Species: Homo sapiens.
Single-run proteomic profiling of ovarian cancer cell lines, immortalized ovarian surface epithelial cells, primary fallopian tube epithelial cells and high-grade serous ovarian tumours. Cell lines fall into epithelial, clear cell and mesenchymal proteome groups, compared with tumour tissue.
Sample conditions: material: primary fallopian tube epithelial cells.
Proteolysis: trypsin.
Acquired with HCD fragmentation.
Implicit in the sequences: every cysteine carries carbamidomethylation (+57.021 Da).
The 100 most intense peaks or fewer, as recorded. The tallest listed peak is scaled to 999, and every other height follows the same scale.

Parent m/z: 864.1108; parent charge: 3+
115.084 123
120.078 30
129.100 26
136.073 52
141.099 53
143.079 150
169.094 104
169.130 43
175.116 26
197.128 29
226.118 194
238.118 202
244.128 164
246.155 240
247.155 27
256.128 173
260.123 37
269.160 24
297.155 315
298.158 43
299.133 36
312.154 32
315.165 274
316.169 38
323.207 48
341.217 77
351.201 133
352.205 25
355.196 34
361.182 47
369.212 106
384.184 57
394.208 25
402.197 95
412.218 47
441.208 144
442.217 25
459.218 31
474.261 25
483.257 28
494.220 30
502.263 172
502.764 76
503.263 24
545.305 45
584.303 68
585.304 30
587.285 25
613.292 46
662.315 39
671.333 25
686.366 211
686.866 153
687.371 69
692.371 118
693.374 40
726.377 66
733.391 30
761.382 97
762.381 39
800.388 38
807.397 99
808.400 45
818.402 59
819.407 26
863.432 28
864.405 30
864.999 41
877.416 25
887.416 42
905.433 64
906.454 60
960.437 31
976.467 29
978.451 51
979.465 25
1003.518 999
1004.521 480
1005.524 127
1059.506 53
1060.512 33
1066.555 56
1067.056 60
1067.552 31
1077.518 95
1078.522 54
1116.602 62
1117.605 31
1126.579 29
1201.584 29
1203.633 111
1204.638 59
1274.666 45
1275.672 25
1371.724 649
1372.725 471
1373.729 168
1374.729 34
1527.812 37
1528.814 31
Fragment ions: y1 = 175.116; y2 = 246.155; y3 = 361.182; y4 = 474.261; y5 = 545.305; y6 = 692.371; y7 = 807.397; y9 = 1003.518; y9(2+) = 502.263; y10 = 1116.602; y11 = 1203.633; y12 = 1274.666; y13 = 1371.724; y13(2+) = 686.366; y15 = 1527.812; y21(2+) = 1066.555; b1 = 143.079; b2 = 244.128; b3 = 315.165; b4 = 402.197; b5 = 459.218; b7 = 613.292; b8 = 726.377; b2-18 = 226.118; b3-18 = 297.155; b4-18 = 384.184; b5-18 = 441.208; b13-18 = 1201.584; a1 = 115.084; int(VP) = 197.128; int(PAS-18) = 238.118; int(PAS) = 256.128; int(TAS) = 260.123; int(SGPG) = 299.133; int(PVD) = 312.154; int(PGLS) = 355.196; int(PASL) = 369.212; F immonium = 120.078; Y immonium = 136.073; b3-18+i = 298.158; b3+i = 316.169; y9(2+)+i = 502.764; y9(2+)+2i = 503.263; y13(2+)+i = 686.866; y13(2+)+2i = 687.371; y6+i = 693.374; y7+i = 808.400; y9+i = 1004.521; y9+2i = 1005.524; y21(2+)+i = 1067.056; y21(2+)+2i = 1067.552; y10+i = 1117.605; y11+i = 1204.638; y12+i = 1275.672; y13+i = 1372.725; y13+2i = 1373.729; y13+3i = 1374.729; y15+i = 1528.814
Putative peptide: [+43.0058]-VTASGPGLSSYGVPASLPVDFAIDAR (0.98)
Monoisotopic mass: 2589.3075 Da; Precursor mass error: +1.2 ppm; Share of listed intensity explained: 80%; Bonds covered: 20 of 25; Taxon: Homo sapiens; Residues the ladder does not order: P6-G7, S9-Y11, G12-V13, P18-V19